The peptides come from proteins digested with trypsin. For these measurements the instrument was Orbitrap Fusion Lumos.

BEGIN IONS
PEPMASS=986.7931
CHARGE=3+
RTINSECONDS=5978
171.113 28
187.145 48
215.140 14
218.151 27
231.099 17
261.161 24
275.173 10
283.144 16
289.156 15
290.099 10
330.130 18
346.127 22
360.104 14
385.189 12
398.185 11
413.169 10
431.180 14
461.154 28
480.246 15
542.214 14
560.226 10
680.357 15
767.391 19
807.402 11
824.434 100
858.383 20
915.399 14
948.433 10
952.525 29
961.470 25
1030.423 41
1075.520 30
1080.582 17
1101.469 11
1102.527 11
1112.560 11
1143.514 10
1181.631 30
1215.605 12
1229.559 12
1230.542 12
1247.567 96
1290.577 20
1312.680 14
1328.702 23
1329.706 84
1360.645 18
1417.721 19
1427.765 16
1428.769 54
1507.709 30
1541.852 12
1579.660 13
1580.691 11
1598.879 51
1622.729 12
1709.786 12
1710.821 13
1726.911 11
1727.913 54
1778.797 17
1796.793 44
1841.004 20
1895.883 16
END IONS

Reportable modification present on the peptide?
Yes (carbamidomethylation on H20).

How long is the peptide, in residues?
Length: 27 residues.

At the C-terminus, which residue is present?
Residue: lysine (K).

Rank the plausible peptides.
- GILGYTEDDVVSSDFIGDNH[+57.0215]SSIFDAK [strong, 90%]

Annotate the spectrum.
218.15 is y2 | 480.25 is y4 | 680.36 is y6 | 767.39 is y7 | 961.47 is y8 | 1075.52 is y9 | 1247.57 is y11 | 1360.65 is y12 | 1507.71 is y13 | 1622.73 is y14 | 1709.79 is y15 | 1796.79 is y16 | 1895.88 is y17 | 948.43 is y17++ | 171.11 is b2 | 1229.56 is y11-H2O | 1230.54 is y11-NH3 | 1778.80 is y16-H2O | 1580.69 is b15-H2O | 290.10 is int(SSD) | 330.13 is int(DDV) | 360.10 is int(EDD) | 461.15 is int(TEDD)

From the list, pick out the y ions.
y2, y4, y6, y7, y8, y9, y11, y12, y13, y14, y15, y16 and y17.

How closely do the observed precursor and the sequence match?
Calculation gives m/z 986.7928, hence an error of +0.3 ppm.